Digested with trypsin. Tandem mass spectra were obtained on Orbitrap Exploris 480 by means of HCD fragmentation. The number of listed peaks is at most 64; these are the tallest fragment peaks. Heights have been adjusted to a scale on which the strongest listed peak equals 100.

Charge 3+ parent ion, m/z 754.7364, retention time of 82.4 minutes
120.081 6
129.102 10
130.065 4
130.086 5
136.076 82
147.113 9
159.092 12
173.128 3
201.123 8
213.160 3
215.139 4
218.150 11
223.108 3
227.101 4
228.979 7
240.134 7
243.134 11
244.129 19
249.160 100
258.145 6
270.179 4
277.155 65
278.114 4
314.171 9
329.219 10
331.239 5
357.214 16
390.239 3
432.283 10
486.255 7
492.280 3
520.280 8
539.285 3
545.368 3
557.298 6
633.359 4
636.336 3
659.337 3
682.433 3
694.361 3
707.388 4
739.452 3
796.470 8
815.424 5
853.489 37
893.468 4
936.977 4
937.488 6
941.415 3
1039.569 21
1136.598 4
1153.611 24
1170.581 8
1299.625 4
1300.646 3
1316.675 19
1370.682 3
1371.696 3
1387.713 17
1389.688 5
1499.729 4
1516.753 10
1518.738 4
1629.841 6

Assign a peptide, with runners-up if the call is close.
IYISGVLEAYNWGGGHLTLAK, probability 0.99

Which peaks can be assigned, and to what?
129.102 y1-H2O, 130.086 y1-NH3, 136.076 imm. Y, 147.113 y1, 159.092 imm. W, 201.123 y2-NH3, 213.160 VL internal, 215.139 LT internal, 218.150 y2, 240.134 ISG-H2O internal, 243.134 LE internal, 244.129 SGV internal, 249.160 a2, 258.145 ISG internal, 277.155 b2, 278.114 YN internal, 314.171 LEA internal, 357.214 ISGV internal, 390.239 b3, 432.283 y4, 545.368 y5, 633.359 b6, 694.361 y13^2+, 739.452 y7, 796.470 y8, 815.424 y15^2+, 853.489 y9, 893.468 y17^2+, 936.977 y18^2+, 1039.569 y10, 1136.598 y11-NH3, 1153.611 y11, 1316.675 y12, 1370.682 y13-NH3, 1371.696 y13-NH3 M+1, 1387.713 y13, 1499.729 y14-NH3, 1516.753 y14, 1629.841 y15

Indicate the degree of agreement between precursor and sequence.
Using the theoretical m/z of 754.7354, one obtains an error of +1.3 ppm.